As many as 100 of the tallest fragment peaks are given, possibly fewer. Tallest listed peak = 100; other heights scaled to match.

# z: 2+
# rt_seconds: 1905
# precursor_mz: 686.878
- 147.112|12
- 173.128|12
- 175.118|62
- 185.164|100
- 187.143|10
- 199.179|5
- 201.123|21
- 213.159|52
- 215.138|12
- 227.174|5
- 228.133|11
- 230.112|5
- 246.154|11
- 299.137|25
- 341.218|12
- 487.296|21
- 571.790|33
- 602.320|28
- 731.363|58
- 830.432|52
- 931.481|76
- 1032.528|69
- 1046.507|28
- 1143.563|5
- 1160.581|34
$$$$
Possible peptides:
  LVQTTVEDQLAR, probability 99%
PTMs: none
Monoisotopic mass: 1371.7358 Da
Share of listed intensity explained: 87%
Bonds covered: 9 of 11
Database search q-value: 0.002
Neutral mass: 1371.741 Da
Order not shown by the fragments: L1-V2, Q9-L10
Assignments: a2+ 185.164, y8+ 931.481, y9+ 1032.528, y1+ 175.118, y6+ 731.363, b2+ 213.159, y7+ 830.432, y10+ 1160.581, y10-H2O++ 571.790, y5+ 602.320, internal TV 201.123, y4+ 487.296, b3+ 341.218, internal TV-CO 173.128, y2+ 246.154, internal VQ 228.133, y10-NH3+ 1143.563, internal QT 230.112

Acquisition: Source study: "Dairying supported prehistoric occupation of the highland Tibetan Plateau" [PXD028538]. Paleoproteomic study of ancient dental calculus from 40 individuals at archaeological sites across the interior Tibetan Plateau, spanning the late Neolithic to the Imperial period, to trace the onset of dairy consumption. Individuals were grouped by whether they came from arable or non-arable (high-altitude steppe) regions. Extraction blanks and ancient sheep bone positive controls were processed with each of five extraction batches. Sample details: extract: SP3 protein extraction, tryptic peptides. Enzymatic digestion was performed using trypsin. Spectra were acquired on Q Exactive.